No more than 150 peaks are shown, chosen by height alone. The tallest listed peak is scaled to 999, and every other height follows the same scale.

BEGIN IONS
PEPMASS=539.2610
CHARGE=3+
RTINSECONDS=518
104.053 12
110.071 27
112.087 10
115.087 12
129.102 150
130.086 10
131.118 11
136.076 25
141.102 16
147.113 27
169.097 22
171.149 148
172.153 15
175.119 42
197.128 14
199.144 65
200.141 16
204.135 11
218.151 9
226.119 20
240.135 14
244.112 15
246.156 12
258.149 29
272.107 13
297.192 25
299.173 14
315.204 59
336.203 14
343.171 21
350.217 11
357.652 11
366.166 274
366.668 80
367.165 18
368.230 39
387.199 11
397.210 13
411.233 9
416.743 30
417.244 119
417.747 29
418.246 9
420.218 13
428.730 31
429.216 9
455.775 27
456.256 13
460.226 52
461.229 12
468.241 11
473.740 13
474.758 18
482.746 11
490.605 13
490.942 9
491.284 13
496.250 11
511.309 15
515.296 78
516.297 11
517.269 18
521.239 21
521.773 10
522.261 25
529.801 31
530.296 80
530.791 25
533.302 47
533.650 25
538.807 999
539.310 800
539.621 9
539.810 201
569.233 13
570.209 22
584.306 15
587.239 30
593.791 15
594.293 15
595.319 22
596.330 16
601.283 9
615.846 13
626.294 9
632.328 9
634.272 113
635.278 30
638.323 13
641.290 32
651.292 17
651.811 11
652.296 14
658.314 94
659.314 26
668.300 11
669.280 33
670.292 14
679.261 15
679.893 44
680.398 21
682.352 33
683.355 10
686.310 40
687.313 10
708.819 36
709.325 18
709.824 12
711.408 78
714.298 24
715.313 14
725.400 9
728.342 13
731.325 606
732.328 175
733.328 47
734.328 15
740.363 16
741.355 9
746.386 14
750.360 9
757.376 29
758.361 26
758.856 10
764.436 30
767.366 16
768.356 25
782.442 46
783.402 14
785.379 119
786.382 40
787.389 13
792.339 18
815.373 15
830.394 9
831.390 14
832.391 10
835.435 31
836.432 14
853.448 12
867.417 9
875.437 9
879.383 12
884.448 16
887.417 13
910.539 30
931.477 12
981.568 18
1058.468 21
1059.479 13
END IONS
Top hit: EPSNKNYTSYKER [0.90]
Bond coverage: 6 of 12
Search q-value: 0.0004
Precursor neutral mass: 1614.761 Da
Order taken from the database: P2-N6, Y10-E12
Matched peaks: 175.119 = y(1), 595.319 = y(4), 682.352 = y(5), 783.402 = y(6), 473.740 = y(7) 2+, 496.250 = y(12) 3+, 815.373 = b(7)-H2O, 112.087 = immonium R-NH3, 136.076 = immonium Y, 683.355 = y(5) 13C

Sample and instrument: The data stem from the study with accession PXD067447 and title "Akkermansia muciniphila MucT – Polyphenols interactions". The sample is from Akkermansia muciniphila ATCC BAA-835. Conditions of this sample: strain: MucT (ATCC BAA-835); material: cells; medium: basal medium; treatment: vehicle control; time: 21 h. Enzyme: trypsin. Tandem mass spectra were obtained on Orbitrap Exploris 480 by means of HCD fragmentation.